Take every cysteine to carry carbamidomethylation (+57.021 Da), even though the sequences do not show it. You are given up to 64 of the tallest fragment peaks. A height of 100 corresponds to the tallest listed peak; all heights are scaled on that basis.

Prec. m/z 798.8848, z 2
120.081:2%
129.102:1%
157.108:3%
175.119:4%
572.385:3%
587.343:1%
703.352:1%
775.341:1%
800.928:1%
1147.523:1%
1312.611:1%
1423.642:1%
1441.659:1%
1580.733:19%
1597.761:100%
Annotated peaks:
m/z 175.119: y(1)
m/z 157.108: y(1)-H2O
m/z 120.081: immonium F
m/z 775.341: b(6)
m/z 1147.523: b(9)
m/z 1312.611: y(10)
m/z 1423.642: y(11)-NH3
Sequences that fit:
* RQTMEEIQMFQR [0.90]
Calculated mass: 1595.7548 Da
Mass error: +0.1 ppm
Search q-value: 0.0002
Protein: Uncharacterized protein (NEMVEDRAFT_v1g243880, A7SA31)
Protein positions: 238-249
Observed mass: 1595.755 Da

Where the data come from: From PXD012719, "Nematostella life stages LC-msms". In terms of species, the sample is from Nematostella vectensis. Enzyme: trypsin. Recorded on Q Exactive. Fragments with a clear isotope pattern were recalculated as singly charged ions.